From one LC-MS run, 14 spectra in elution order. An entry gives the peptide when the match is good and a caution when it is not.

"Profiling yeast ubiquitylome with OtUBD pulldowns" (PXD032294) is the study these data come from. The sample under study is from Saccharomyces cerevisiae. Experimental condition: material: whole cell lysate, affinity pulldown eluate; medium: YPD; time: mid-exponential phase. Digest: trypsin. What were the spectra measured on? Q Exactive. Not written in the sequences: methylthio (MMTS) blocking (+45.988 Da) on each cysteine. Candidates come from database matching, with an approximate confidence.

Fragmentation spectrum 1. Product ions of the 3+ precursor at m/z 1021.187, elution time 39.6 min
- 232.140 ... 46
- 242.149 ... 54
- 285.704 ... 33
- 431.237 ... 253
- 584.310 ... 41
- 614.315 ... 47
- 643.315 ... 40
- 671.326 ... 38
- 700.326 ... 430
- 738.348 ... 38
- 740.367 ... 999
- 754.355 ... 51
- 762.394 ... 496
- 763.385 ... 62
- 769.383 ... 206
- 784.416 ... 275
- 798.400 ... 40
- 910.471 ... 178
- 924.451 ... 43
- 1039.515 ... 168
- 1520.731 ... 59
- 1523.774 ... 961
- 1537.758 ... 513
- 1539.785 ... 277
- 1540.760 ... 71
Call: unknown

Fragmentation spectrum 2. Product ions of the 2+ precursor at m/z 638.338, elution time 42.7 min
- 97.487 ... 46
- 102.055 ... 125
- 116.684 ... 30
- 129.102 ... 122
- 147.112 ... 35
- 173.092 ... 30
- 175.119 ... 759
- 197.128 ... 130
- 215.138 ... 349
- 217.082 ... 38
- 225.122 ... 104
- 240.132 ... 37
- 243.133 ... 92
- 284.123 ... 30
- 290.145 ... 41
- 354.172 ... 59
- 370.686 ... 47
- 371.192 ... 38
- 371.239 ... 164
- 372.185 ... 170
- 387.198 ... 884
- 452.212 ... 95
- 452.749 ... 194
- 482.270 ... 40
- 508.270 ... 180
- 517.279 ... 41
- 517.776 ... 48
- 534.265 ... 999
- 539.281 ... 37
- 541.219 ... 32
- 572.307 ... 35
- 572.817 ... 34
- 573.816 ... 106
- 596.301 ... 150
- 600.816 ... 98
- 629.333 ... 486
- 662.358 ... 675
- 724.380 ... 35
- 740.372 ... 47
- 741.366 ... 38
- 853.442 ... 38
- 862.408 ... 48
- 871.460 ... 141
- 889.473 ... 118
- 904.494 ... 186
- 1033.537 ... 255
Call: ELEK[+114.0429]KFPDR
ID confidence: 90%
Modified residues: a diglycine remnant of ubiquitin on K4
Matched intensity: 84%
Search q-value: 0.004
Fragment matches:
m/z 102.055: a1+
m/z 175.119: y1+
m/z 215.138: a2+
m/z 225.122: b2-H2O+
m/z 243.133: b2+
m/z 290.145: y2+
m/z 371.239: int K[+114.0429]K
m/z 372.185: int EK[+114.0429]
m/z 387.198: y3+
m/z 452.749: y6++
m/z 508.270: y7-H2O++
m/z 517.279: y7++
m/z 517.776: y7++ M+1
m/z 534.265: y4+
m/z 573.816: y8++
m/z 596.301: b4-H2O+
m/z 629.333: prec-H2O++
m/z 662.358: y5+
m/z 871.460: b6-H2O+
m/z 889.473: b6+
m/z 904.494: y6+
m/z 1033.537: y7+

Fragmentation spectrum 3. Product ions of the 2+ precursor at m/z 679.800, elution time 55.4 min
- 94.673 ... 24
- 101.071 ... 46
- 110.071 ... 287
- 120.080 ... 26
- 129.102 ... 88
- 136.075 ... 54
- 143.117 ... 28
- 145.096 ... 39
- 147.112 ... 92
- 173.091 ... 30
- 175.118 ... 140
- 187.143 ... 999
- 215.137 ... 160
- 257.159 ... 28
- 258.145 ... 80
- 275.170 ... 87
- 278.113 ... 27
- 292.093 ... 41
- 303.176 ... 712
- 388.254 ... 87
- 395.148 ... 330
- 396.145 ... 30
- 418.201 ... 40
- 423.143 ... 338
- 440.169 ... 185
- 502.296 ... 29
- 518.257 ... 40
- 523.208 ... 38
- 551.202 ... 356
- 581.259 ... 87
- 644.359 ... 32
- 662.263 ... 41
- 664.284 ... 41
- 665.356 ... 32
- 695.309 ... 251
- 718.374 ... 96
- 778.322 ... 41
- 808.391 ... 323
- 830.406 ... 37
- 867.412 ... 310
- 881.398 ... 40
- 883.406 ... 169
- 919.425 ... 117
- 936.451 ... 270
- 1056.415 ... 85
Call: MN[-17.0265]GHQLNYDQR
ID confidence: 70%
Fragment matches:
m/z 101.071: imm(Q)
m/z 110.071: imm(H)
m/z 136.075: imm(Y)
m/z 175.118: y1+
m/z 278.113: int NY
m/z 303.176: y2+
m/z 395.148: a4+
m/z 418.201: y3+
m/z 423.143: b4+
m/z 523.208: a5+
m/z 551.202: b5+
m/z 581.259: y4+
m/z 664.284: b6+
m/z 695.309: y5+
m/z 778.322: b7+
m/z 808.391: y6+
m/z 919.425: y7-NH3+
m/z 936.451: y7+
m/z 1056.415: b9+

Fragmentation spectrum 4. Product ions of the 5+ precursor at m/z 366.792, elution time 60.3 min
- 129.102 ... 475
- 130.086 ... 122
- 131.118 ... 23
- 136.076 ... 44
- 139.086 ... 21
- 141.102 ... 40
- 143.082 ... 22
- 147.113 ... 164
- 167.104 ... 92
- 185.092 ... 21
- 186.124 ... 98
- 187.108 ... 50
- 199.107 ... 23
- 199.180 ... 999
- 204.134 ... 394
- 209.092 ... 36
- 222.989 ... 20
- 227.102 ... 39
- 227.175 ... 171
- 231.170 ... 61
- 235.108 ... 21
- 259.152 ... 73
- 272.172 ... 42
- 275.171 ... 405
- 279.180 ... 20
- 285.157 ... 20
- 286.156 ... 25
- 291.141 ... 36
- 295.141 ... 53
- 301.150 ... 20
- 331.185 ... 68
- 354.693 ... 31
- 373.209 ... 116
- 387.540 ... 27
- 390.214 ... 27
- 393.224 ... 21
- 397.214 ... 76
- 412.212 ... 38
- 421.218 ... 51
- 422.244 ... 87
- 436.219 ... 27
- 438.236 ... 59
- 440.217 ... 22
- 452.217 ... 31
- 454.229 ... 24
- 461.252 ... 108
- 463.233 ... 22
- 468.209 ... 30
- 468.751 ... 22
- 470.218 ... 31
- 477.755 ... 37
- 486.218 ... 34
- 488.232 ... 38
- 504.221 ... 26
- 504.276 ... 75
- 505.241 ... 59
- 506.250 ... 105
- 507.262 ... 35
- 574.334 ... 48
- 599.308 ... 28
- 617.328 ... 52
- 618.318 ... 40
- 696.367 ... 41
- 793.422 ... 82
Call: NKFDFNAAKPSVHPEK picked at isotope +1
ID confidence: 70%
Fragment matches:
m/z 129.102: y1-H2O+
m/z 130.086: y1-NH3+
m/z 147.113: y1+
m/z 187.108: y3++
m/z 373.209: y3+
m/z 390.214: b3+
m/z 397.214: y7++
m/z 505.241: b4+
m/z 696.367: y6+
m/z 793.422: y7+

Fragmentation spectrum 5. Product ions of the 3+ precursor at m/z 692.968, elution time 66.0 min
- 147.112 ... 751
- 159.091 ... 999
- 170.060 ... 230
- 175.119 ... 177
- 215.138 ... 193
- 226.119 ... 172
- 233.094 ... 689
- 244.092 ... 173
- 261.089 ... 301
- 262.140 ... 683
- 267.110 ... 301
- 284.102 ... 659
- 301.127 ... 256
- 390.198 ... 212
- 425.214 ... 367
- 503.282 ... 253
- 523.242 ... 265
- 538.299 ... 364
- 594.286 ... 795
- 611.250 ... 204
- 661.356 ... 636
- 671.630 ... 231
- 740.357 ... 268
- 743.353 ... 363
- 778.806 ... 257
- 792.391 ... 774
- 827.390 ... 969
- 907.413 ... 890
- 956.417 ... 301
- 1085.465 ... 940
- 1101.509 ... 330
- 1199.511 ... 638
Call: MEEHM[+15.9949]STLGHDMSALQDK picked at isotope +1
ID confidence: 90%
Other candidates: M[+15.9949]EEHMSTLGHDMSALQDK picked at isotope +1 - 5%
The fragments leave the site open.
Modified residues: oxidation on M5
Matched intensity: 35%
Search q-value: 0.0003
Fragment matches for the first candidate:
m/z 147.112: y1+
m/z 233.094: a2+
m/z 261.089: b2+
m/z 262.140: y2+
m/z 390.198: y3+
m/z 503.282: y4+
m/z 661.356: y6+
m/z 792.391: y7+
m/z 907.413: y8+

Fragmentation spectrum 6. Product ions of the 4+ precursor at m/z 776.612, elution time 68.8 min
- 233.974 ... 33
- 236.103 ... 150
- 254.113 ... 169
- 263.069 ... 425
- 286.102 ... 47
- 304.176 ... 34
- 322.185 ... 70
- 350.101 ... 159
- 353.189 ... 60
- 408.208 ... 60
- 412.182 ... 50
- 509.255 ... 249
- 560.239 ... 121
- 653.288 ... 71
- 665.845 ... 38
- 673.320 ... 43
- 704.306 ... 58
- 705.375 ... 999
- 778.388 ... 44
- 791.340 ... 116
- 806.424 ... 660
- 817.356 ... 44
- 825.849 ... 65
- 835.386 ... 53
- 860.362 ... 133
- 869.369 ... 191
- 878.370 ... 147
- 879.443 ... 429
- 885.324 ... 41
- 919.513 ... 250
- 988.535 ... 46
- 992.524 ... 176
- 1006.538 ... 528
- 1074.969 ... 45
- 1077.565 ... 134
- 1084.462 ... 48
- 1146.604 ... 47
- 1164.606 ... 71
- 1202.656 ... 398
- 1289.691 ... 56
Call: HALSEDSISHTGN[+0.9840]GSSSSPSSASLTPVTSSSK
ID confidence: 80%
Fragment matches:
m/z 304.176: b3-H2O+
m/z 322.185: b3+
m/z 353.189: y7++
m/z 408.208: y4+
m/z 509.255: y5+
m/z 653.288: b6+
m/z 665.845: y14-H2O++
m/z 704.306: b14++
m/z 705.375: y7+
m/z 791.340: b16++
m/z 806.424: y8+
m/z 825.849: b17-H2O++
m/z 835.386: b8-H2O+
m/z 869.369: b18-H2O++
m/z 878.370: b18++
m/z 919.513: y9+
m/z 988.535: y10-H2O+
m/z 1006.538: y10+
m/z 1077.565: y11+
m/z 1084.462: b23-NH3++
m/z 1146.604: y12-H2O+
m/z 1164.606: y12+

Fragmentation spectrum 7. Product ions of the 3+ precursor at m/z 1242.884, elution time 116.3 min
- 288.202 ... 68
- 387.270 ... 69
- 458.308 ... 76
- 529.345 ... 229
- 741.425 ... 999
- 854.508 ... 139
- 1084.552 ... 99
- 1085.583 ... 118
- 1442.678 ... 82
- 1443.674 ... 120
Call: LKDQIYGQASNFGEDEDNEEDNEDDLPDAAVIR picked at isotope +2
ID confidence: 75%
Other candidates: LKDQIYGQASNFGEDEDN[+0.9840]EEDNEDDLPDAAVIR picked at isotope +1 - 5%; LKDQIYGQASN[+0.9840]FGEDEDNEEDNEDDLPDAAVIR picked at isotope +1 - 5%
The extra dalton could be deamidation or an isotope peak.
Fragment matches for the first candidate:
m/z 288.202: y2+
m/z 387.270: y3+
m/z 458.308: y4+
m/z 529.345: y5+
m/z 741.425: y7+
m/z 854.508: y8+
m/z 1084.552: y10+
m/z 1442.678: y13+
m/z 1443.674: y13+ M+1

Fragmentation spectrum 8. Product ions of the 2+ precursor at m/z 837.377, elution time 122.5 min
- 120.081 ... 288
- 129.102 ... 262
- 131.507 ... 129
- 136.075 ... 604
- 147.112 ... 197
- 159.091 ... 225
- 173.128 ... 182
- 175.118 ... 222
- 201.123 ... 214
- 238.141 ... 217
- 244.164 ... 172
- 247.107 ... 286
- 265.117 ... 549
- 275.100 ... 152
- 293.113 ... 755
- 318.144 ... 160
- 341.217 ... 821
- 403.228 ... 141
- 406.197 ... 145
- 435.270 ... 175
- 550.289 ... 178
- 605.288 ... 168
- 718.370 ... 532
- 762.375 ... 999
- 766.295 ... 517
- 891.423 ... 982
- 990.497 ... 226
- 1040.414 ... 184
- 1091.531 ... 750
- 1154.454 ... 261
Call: EYIINCPMTSAQEK picked at isotope +1
ID confidence: 90%
Modified residues: only the fixed ones
Matched intensity: 46%
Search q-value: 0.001
Fragment matches:
m/z 129.102: y1-H2O+
m/z 136.075: imm(Y)
m/z 147.112: y1+
m/z 265.117: a2+
m/z 275.100: b2-H2O+
m/z 293.113: b2+
m/z 341.217: int IIN
m/z 406.197: b3+
m/z 891.423: y8+
m/z 1040.414: y9+
m/z 1154.454: y10+

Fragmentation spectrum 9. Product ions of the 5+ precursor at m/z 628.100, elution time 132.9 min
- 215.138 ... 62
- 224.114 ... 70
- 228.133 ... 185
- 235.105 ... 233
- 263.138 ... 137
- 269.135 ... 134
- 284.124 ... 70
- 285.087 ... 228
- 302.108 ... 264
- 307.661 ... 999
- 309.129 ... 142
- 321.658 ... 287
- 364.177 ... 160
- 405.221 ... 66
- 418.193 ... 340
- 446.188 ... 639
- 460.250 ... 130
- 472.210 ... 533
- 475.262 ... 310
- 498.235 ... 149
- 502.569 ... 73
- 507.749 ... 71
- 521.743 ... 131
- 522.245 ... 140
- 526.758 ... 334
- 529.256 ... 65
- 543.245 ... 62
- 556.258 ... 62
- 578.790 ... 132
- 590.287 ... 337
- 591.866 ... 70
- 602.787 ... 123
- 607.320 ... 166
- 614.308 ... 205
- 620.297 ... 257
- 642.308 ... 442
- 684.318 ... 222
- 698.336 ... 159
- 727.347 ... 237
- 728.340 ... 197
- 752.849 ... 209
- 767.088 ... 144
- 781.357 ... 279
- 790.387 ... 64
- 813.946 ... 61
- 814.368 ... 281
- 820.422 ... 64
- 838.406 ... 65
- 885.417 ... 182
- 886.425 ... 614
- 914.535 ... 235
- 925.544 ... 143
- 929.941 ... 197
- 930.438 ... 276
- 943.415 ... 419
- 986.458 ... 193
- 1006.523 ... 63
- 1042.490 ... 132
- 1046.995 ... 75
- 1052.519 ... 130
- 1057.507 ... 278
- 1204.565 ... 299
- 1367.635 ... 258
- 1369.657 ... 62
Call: GHNHPVWDVSFSPLGHYFATASHDQTAR picked at isotope +2
ID confidence: 99%
Modified residues: none
Matched intensity: 66%
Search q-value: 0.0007
Fragment matches:
m/z 235.105: int SF
m/z 309.129: b3+
m/z 321.658: b6++
m/z 364.177: y6++
m/z 405.221: int PLGH
m/z 418.193: a4+
m/z 446.188: b4+
m/z 472.210: b8++
m/z 475.262: y4+
m/z 498.235: int PVWD
m/z 521.743: b9++
m/z 522.245: b9++ M+1
m/z 529.256: y10++
m/z 543.245: b5+
m/z 556.258: b10-H2O++
m/z 590.287: y5+
m/z 602.787: y11++
m/z 620.297: y17+++
m/z 642.308: b6+
m/z 684.318: y12++
m/z 698.336: y19+++
m/z 727.347: y6+
m/z 752.849: y13++
m/z 781.357: y14++
m/z 814.368: y7+
m/z 885.417: y8+
m/z 886.425: y16++
m/z 929.941: y17++
m/z 930.438: y17++ M+1
m/z 943.415: b8+
m/z 986.458: y9+
m/z 1042.490: b9+
m/z 1046.995: y19++
m/z 1057.507: y10+
m/z 1204.565: y11+
m/z 1367.635: y12+

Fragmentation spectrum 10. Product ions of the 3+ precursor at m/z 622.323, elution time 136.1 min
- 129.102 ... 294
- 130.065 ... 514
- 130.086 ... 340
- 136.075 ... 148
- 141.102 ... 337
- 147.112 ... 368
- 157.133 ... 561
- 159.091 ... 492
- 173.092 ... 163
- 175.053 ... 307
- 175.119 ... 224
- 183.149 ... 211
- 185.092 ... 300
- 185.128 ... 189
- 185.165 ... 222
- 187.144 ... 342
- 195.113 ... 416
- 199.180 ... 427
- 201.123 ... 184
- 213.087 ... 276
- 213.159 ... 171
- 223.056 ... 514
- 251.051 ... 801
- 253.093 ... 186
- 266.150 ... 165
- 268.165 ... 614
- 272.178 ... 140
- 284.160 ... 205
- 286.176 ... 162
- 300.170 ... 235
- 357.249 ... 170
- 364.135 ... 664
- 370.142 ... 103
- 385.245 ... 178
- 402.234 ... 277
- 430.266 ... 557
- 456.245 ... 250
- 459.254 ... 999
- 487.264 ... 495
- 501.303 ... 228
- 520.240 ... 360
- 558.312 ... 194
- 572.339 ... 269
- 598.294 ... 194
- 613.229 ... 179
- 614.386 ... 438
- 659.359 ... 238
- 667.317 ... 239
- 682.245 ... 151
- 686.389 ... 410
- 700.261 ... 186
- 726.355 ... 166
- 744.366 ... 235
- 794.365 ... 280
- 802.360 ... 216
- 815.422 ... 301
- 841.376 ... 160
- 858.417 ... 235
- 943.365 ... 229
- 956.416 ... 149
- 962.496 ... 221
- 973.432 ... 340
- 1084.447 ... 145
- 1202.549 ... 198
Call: ATLVFPN[+0.9840]GTFENLGPSAK picked at isotope +1
ID confidence: 90%
Modified residues: deamidation on N7
Matched intensity: 26%
Fragment matches:
m/z 129.102: y1-H2O+
m/z 130.086: y1-NH3+
m/z 147.112: y1+
m/z 173.092: b2+
m/z 201.123: y2-NH3+
m/z 268.165: b3-H2O+
m/z 286.176: b3+
m/z 357.249: a4+
m/z 385.245: b4+
m/z 402.234: y4+
m/z 459.254: y5+
m/z 572.339: y6+
m/z 686.389: y7+
m/z 815.422: y8+
m/z 962.496: y9+

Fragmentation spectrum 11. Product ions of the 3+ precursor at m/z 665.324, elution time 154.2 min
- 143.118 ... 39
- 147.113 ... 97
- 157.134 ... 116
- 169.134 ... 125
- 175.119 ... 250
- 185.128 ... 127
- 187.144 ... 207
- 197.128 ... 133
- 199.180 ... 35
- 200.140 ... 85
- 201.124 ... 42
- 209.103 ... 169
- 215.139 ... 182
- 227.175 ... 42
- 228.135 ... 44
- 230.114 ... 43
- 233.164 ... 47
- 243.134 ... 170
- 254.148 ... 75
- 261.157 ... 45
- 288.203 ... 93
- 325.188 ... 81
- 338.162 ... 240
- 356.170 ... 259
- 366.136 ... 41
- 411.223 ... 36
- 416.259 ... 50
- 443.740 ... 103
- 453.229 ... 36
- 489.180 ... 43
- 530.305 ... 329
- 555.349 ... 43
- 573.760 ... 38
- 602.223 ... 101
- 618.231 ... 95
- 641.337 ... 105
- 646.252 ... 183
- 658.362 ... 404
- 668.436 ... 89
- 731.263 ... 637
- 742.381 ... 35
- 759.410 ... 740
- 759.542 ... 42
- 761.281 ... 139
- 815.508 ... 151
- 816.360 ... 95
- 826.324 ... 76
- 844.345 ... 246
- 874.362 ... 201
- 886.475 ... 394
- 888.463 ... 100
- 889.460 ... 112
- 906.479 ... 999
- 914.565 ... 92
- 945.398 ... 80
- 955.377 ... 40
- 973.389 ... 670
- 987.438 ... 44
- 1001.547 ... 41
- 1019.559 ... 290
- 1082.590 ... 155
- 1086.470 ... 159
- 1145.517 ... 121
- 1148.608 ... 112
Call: HAFPCELEIFTQNQLR picked at isotope +2
ID confidence: 99%
Modified residues: only the fixed ones
Matched intensity: 68%
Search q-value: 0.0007
Fragment matches:
m/z 175.119: y1+
m/z 209.103: b2+
m/z 215.139: int EL-CO
m/z 230.114: int TQ
m/z 233.164: int IF-CO
m/z 243.134: int EL
m/z 261.157: int IF
m/z 288.203: y2+
m/z 338.162: b3-H2O+
m/z 356.170: b3+
m/z 366.136: b6++
m/z 416.259: y3+
m/z 453.229: b4+
m/z 489.180: int PCEL
m/z 530.305: y4+
m/z 602.223: b5+
m/z 641.337: y5-NH3+
m/z 658.362: y5+
m/z 731.263: b6+
m/z 742.381: y6-NH3+
m/z 759.410: y6+
m/z 826.324: b7-H2O+
m/z 844.345: b7+
m/z 888.463: y7-H2O+
m/z 889.460: y7-NH3+
m/z 906.479: y7+
m/z 945.398: a8+
m/z 955.377: b8-H2O+
m/z 973.389: b8+
m/z 1001.547: y8-H2O+
m/z 1019.559: y8+
m/z 1086.470: b9+
m/z 1148.608: y9+

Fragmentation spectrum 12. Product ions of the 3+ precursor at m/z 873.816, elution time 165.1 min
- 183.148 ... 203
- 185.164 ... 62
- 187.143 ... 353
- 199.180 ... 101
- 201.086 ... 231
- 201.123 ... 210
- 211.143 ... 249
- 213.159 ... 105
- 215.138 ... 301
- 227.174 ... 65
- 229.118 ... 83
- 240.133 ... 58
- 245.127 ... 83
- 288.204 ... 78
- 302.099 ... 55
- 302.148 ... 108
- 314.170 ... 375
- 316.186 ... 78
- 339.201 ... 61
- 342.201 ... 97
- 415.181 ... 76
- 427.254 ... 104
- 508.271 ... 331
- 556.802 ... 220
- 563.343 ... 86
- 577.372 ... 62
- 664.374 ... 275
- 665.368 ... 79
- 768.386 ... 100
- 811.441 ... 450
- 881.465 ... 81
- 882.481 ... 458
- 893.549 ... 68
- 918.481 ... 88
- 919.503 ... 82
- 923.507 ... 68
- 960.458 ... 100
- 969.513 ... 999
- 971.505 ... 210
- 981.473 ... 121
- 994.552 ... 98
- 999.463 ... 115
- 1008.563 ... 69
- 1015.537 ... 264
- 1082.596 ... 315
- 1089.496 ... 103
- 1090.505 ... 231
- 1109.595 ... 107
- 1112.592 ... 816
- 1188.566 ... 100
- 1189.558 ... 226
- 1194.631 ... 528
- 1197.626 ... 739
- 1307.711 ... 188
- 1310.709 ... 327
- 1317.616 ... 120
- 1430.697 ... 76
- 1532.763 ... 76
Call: AELIKPIQN[+0.9840]GEIIDISAFTQFLR picked at isotope +2
ID confidence: 90%
Modified residues: deamidation on N9
Matched intensity: 56%
Fragment matches:
m/z 183.148: int PI-CO
m/z 199.180: int LI-CO
m/z 201.086: b2+
m/z 201.123: int IS
m/z 211.143: int PI
m/z 227.174: int LI
m/z 229.118: int ID
m/z 288.204: y2+
m/z 302.099: int N[+0.9840]GE
m/z 314.170: b3+
m/z 339.201: int PIQ
m/z 342.201: int IID
m/z 415.181: int N[+0.9840]GEI
m/z 427.254: b4+
m/z 664.374: y5+
m/z 811.441: y6+
m/z 882.481: y7+
m/z 893.549: b8+
m/z 969.513: y8+
m/z 1008.563: b9+
m/z 1082.596: y9+
m/z 1194.631: b11+
m/z 1197.626: y10+
m/z 1307.711: b12+
m/z 1310.709: y11+

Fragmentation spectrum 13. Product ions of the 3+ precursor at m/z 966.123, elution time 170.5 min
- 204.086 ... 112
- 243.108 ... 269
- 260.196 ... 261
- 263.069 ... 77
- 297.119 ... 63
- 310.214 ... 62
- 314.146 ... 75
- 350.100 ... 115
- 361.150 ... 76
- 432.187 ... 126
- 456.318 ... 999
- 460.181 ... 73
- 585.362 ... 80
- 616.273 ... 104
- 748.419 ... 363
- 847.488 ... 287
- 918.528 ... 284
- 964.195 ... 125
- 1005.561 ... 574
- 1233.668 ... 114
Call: GNAAYGVGLLCEYASM[+15.9949]DISAVYEPVLK picked at isotope +1
ID confidence: 90%
Modified residues: oxidation on M16
Matched intensity: 90%
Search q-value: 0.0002
Fragment matches:
m/z 243.108: b3+
m/z 260.196: y2+
m/z 263.069: int M[+15.9949]D
m/z 297.119: b4-NH3+
m/z 310.214: int PVL
m/z 314.146: b4+
m/z 350.100: int SM[+15.9949]D
m/z 456.318: y4+
m/z 460.181: b5-NH3+
m/z 585.362: y5+
m/z 616.273: b7-NH3+
m/z 748.419: y6+
m/z 847.488: y7+
m/z 918.528: y8+
m/z 1005.561: y9+
m/z 1233.668: y11+

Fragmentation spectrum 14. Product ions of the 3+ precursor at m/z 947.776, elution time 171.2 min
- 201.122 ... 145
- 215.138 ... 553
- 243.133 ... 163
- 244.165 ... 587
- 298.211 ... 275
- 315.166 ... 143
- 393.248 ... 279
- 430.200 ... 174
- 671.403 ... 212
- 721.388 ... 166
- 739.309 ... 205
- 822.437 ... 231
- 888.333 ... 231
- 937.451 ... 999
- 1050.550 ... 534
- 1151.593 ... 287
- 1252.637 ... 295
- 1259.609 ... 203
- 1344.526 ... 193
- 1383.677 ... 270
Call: ALICEYSSSLDDIMTTLDTAQEFVK picked at isotope +2
ID confidence: 90%
Modified residues: only the fixed ones
Matched intensity: 69%
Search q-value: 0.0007
Fragment matches:
m/z 201.122: int SL
m/z 215.138: int TL
m/z 298.211: b3+
m/z 393.248: y3+
m/z 721.388: y6+
m/z 739.309: b6+
m/z 822.437: y7+
m/z 937.451: y8+
m/z 1050.550: y9+
m/z 1151.593: y10+
m/z 1252.637: y11+
m/z 1383.677: y12+